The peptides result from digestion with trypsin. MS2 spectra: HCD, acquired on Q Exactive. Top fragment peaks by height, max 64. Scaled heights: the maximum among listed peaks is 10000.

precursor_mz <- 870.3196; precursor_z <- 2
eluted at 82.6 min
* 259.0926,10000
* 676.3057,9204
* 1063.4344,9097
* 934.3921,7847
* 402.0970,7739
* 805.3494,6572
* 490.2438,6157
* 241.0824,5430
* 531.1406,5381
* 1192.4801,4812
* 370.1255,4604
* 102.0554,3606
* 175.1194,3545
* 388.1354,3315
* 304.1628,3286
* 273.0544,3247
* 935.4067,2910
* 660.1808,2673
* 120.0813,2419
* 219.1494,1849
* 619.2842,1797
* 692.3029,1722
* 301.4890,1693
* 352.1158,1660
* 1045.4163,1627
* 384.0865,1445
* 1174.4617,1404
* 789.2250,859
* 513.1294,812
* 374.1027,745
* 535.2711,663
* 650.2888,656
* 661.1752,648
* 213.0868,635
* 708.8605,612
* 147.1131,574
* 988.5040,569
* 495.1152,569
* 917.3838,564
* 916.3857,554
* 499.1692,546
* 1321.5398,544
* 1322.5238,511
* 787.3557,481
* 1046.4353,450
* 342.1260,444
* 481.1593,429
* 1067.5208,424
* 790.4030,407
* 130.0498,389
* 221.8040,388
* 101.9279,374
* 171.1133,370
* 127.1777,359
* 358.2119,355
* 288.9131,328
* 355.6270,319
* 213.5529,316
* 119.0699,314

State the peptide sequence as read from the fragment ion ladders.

Precursor neutral mass is 1738.625 Da (m/z 870.3196, charge state 2+).

Series: y; read from: C-terminus; start: water plus a proton (19.018):
y1 175.1194: +156.1016 = R
y2 304.1628: +129.0434 = E
y3 490.2438: +186.0810 = W
y4 619.2842: +129.0404 = E
y5 676.3057: +57.0215 = G
y6 805.3494: +129.0437 = E
y7 934.3921: +129.0427 = E
y8 1063.4344: +129.0423 = E
y9 1192.4801: +129.0457 = E
From the last y ion to the whole peptide (MH+): 547.15 = unidentified residues

From these steps alone: [547.15 Da]EEEEGEWER.

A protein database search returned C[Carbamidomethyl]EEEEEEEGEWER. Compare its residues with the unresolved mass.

Gap 547.15 -> C[Carbamidomethyl]EEE (547.158)
Its calculated mass is 1738.626 Da, and the precursor gives 1738.625.

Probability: 99%
What each peak is: 259.0926: internal EE | 676.3057: y5+ | 1063.4344: y8+ | 934.3921: y7+ | 805.3494: y6+ | 490.2438: y3+ | 241.0824: internal EE-H2O | 1192.4801: y9+ | 370.1255: internal EEE-H2O | 102.0554: Imm-E | 175.1194: y1+ | 388.1354: internal EEE | 304.1628: y2+ | 619.2842: y4+ | 1045.4163: y8-H2O+ | 1174.4617: y9-H2O+ | 917.3838: y7-H2O+ M+1 | 916.3857: y7-H2O+